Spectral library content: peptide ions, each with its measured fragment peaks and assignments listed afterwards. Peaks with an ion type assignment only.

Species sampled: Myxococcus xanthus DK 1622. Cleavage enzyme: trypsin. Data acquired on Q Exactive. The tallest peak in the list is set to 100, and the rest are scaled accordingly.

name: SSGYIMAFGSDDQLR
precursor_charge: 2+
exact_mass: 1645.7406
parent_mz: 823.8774
mzs: [120.081, 136.076, 157.061, 158.093, 175.071, 175.119, 193.097, 214.083, 221.091, 232.093, 288.204, 308.125, 334.174, 367.161, 377.145, 395.155, 416.264, 480.247, 490.230, 508.241, 531.287, 646.317, 692.305, 710.316, 733.349, 790.369, 937.436, 1008.473, 1139.514, 1252.604]
intensities: [29, 64, 3, 3, 4, 35, 13, 23, 6, 21, 5, 4, 6, 62, 13, 43, 25, 16, 10, 17, 22, 5, 4, 4, 12, 60, 78, 79, 100, 29]
ion: ["imm. F", "imm. Y", "b2-H2O", "y1-NH3", "b2", "y1", "int(GY-CO)", "b3-H2O", "int(GY)", "b3", "y2", "int(SGY)", "int(GYI)", "a4", "b4-H2O", "b4", "y3", "a5", "b5-H2O", "b5", "y4", "y5", "b7-H2O", "b7", "y6", "y7", "y8", "y9", "y10", "y11"]
Reliability: 99%

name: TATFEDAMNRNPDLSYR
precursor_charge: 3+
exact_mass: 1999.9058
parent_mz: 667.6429
mzs: [145.097, 155.081, 158.093, 173.092, 175.119, 183.112, 201.123, 212.103, 213.086, 221.128, 229.118, 231.113, 249.123, 256.130, 274.138, 277.117, 321.154, 338.181, 375.692, 403.200, 408.189, 425.213, 510.762, 538.299, 567.784, 633.306, 653.321, 660.314, 660.817, 717.334, 717.827, 726.337, 750.376, 781.856, 782.345, 790.859, 855.878, 864.395, 906.409, 914.916, 950.435, 1117.528]
intensities: [95, 10, 3, 67, 28, 2, 2, 3, 2, 43, 3, 8, 16, 14, 12, 6, 6, 3, 5, 3, 4, 6, 2, 53, 6, 14, 3, 2, 2, 2, 5, 53, 13, 9, 10, 80, 3, 66, 6, 100, 10, 3]
ion: ["a2", "b2-H2O", "y1-NH3", "b2", "y1", "int(LS-H2O)", "int(LS)", "int(NP)", "int(PD)", "int(TF-CO)", "int(DL)", "int(TF-H2O)", "int(TF)", "b3-H2O", "b3", "int(FE)", "y2-NH3", "y2", "y6++", "b4-H2O", "y3-NH3", "y3", "y8++", "y4", "y9++", "y10++", "y5", "y11-NH3++", "y11-NH3++ 13C", "y12-H2O++", "y12-NH3++", "y12++", "y6", "y13-H2O++", "y13-NH3++", "y13++", "y14-NH3++", "y14++", "y15-NH3++", "y15++", "y16++", "y9-NH3"]
Reliability: 99%

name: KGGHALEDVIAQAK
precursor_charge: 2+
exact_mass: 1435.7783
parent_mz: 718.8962
mzs: [101.072, 102.056, 110.071, 129.103, 130.087, 147.113, 169.097, 200.140, 218.150, 226.119, 243.145, 328.197, 329.183, 346.208, 380.205, 417.247, 451.244, 454.237, 530.328, 546.293, 564.324, 710.378, 808.394, 873.464, 907.457, 986.549, 1057.585, 1091.577, 1219.638]
intensities: [39, 13, 13, 100, 39, 78, 13, 8, 55, 14, 9, 28, 14, 30, 36, 51, 11, 11, 9, 27, 13, 29, 29, 11, 60, 31, 14, 51, 13]
ion: ["imm. Q", "imm. E", "imm. H", "y1-H2O", "y1-NH3", "y1", "b2-NH3", "y2-H2O", "y2", "b3-NH3", "b3", "y3-H2O", "y3-NH3", "y3", "b4", "y4", "b5", "b9++", "y5", "b11++", "b6", "parent-NH3++", "b8", "y8", "b9", "y9", "y10", "b11", "b12"]
Reliability: 99%